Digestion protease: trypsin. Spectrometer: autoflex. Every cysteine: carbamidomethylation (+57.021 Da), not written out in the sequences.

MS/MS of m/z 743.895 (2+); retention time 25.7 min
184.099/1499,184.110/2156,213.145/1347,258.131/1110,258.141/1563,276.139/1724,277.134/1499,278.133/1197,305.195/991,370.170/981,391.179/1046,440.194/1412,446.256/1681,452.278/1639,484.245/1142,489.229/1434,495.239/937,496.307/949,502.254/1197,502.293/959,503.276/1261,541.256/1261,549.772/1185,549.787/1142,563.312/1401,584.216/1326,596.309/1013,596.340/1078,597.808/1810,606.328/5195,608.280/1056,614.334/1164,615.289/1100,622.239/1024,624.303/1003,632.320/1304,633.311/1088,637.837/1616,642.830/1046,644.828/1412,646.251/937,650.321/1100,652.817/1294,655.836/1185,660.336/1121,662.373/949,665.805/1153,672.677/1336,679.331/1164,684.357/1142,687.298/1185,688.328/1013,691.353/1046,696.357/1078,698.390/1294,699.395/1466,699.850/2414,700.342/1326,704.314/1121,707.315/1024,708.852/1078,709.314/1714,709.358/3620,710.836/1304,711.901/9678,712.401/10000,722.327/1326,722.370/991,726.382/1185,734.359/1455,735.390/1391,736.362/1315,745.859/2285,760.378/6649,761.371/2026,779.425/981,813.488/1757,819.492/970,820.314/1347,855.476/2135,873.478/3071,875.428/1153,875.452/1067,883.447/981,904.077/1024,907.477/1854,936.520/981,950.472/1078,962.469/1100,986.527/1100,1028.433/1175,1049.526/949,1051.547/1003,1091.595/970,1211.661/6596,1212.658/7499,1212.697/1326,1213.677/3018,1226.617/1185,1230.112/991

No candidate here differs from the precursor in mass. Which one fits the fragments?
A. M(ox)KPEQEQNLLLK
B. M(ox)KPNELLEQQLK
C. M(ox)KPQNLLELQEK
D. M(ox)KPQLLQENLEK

D, M(ox)KPQLLQENLEK. Matched ions (b and y): 3 for A, 3 for B, 4 for C and 10 for D.

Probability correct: 0.99
Identified fragments: 503.276 y4, 632.320 y5, 760.378 y6, 873.478 y7, 276.139 b2, 614.334 b5, 855.476 b7, 549.787 b9^2, 1211.661 b10, 606.328 b10^2, 258.141 y2-H2O, 615.289 y5-NH3, 258.131 b2-H2O, 484.245 b8-NH3^2, 597.808 b10-NH3^2, 711.901 parent-CH4SO^2, 735.390 parent-NH3^2, 712.401 parent-CH4SO^2 iso1, 1212.658 b10 iso1